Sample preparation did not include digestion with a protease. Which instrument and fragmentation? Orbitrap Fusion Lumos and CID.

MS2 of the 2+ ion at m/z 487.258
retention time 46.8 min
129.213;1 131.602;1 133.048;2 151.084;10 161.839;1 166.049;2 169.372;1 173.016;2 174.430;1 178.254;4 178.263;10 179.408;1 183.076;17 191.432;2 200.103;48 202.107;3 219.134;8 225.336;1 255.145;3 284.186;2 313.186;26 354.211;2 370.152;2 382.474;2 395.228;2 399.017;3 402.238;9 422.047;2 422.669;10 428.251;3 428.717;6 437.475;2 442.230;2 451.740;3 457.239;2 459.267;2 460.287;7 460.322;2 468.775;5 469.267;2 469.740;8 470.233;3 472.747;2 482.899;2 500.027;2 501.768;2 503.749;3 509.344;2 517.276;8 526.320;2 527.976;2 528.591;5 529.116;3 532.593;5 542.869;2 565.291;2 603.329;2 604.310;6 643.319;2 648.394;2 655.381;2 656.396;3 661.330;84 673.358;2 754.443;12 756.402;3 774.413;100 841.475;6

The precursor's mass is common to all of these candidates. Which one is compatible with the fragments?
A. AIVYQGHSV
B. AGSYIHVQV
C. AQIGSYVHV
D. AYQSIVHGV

Answer C: AQIGSYVHV. Series b and y, matched ions: 3 for A, 2 for B, 11 for C and 2 for D.

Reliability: confident
Marked peaks:
255.145,y(2) +HV
354.211,y(3) +V
517.276,y(4) +Y
604.310,y(5) +S
661.330,y(6) +G
774.413,y(7) +I
451.740,y(8)++ +Q
200.103,b(2) +AQ
313.186,b(3) +I
457.239,b(5) +GS
428.717,b(8)++ +YVH
643.319,y(6)-H2O
756.402,y(7)-H2O
183.076,b(2)-NH3